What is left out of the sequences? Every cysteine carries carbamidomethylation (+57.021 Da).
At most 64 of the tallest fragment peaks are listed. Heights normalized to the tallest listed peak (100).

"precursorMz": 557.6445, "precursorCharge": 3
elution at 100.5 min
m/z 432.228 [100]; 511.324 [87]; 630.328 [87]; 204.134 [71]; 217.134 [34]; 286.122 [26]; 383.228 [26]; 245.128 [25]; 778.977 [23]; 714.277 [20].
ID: LVEATGIPFLPTPMGK, 0.60
Neutral mass: 1669.912 Da
Marked peaks: 204.134 y2, 217.134 int. PF-CO, 245.128 int. PF, 286.122 int. PMG, 432.228 y4, 630.328 y6

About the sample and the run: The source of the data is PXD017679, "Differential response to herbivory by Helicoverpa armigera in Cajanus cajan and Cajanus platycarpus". Derived from Cajanus cajan. Sample details: material: leaf. The sample was digested using trypsin. Spectra were acquired on Q Exactive HF.